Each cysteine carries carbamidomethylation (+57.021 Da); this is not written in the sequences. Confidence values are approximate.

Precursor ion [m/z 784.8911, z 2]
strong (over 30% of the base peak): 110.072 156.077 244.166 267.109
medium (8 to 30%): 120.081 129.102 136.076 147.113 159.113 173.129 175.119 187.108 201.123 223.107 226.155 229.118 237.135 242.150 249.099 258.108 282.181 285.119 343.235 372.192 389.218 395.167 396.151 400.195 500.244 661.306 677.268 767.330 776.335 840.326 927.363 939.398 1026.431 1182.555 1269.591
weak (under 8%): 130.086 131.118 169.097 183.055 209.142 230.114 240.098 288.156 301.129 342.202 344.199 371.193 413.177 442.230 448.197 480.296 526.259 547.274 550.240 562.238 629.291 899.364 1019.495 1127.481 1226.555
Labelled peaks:
m/z 244.17: y2
m/z 110.07: H immonium
m/z 187.11: b2
m/z 136.08: Y immonium
m/z 129.10: y1-H2O
m/z 1269.59: y10
m/z 147.11: y1
m/z 120.08: F immonium
m/z 159.11: a2
m/z 282.18: b3-H2O
m/z 226.16: y2-H2O
m/z 1182.56: y9
m/z 343.24: y3
m/z 288.16: SIS internal
m/z 1019.50: y8
m/z 1226.56: b10
m/z 130.09: y1-NH3
m/z 562.24: NFYH internal
m/z 169.10: b2-H2O
m/z 448.20: FYH internal
m/z 480.30: y4
Match: VSISYDNFYHVPK (prob. 0.99)
Modified residues: none
Elemental formula: C74H105N17O21
Matched intensity: 36%
Bond coverage: 8 of 12

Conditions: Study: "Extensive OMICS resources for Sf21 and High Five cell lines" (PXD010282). Organisms in this study: Spodoptera frugiperda and Trichoplusia ni. Recorded for this sample: strain: Sf21; material: cells; extract: tryptic peptides, high pH reversed-phase prefractionated; method: MaxQuant Andromeda peak list, HCD FTMS. Proteolysis was carried out with trypsin. Peaks come from MaxQuant's processed lists, in which most multiply charged fragments are given as 1+.